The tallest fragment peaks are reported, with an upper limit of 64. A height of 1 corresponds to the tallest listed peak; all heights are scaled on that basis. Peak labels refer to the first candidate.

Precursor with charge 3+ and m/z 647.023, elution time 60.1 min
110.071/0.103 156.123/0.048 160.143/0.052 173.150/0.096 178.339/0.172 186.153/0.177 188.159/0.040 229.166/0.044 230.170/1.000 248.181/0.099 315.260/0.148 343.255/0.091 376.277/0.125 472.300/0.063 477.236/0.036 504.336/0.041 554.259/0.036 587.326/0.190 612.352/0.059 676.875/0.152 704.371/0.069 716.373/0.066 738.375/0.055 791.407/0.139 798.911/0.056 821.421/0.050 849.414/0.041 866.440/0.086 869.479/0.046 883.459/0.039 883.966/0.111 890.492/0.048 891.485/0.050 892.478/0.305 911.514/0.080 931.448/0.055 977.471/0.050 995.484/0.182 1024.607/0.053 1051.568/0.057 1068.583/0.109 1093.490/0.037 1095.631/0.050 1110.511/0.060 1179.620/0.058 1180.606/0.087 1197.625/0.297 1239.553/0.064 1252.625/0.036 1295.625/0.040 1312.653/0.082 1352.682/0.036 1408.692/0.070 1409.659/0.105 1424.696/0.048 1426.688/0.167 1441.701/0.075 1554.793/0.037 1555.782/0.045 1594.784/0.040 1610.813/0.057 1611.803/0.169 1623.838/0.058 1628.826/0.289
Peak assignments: 230.17 intact tag, 376.28 y_1, 472.30 b_2, 587.33 b_3, 612.35 y_8++, 676.88 y_9++, 716.37 b_4
Best match: (+229.16)-EIDEYITQARDK(+229.16)
Confidence: fairly confident, 85%
Runners-up: none found
Modifications: a TMT 6/10/11-plex tag on the N-terminus and a TMT 6/10/11-plex tag on K12
Elemental formula: C79[13C]8H141N19[15N]2O28
Bond coverage: 4 of 11
Protein: Receptor expression-enhancing protein 2 (REEP2, Q9BRK0)
Location: 102-113
Species: Homo sapiens

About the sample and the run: The sample is from Homo sapiens. Experimental condition: material: lower extremity artery. Enzyme used for proteolysis: trypsin. Note that the data were acquired on TripleTOF 5600 with HCD fragmentation.